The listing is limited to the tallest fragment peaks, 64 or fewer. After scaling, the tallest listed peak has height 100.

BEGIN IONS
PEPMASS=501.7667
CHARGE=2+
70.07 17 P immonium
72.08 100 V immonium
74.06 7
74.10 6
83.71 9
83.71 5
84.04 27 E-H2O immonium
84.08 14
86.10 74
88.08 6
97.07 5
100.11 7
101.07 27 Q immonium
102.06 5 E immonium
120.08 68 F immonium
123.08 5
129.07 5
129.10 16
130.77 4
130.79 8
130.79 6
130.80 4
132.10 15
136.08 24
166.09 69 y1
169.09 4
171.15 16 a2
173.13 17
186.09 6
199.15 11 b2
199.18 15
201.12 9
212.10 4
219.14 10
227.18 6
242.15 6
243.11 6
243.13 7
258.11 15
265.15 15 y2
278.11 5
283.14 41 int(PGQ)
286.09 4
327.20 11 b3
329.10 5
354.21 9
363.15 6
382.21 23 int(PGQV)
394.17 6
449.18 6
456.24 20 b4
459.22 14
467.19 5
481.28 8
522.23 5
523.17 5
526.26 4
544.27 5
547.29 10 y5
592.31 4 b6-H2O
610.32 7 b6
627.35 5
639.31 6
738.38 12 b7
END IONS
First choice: VVQEPGQVF
Probability correct: 0.99
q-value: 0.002; Protein: Exportin-6 (XPO6, Q96QU8); Taxon: Homo sapiens; Observed mass: 1001.519 Da; Residues whose order the peaks leave open: P5-G6

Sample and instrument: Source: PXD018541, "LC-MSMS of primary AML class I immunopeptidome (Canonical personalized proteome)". Sample organism: Homo sapiens. Experimental condition: material: leukemic blasts; clinical group: acute myeloid leukemia; extract: MHC class I peptides. The peptides were not produced by a protease digestion step. The peptides were measured on Q Exactive HF.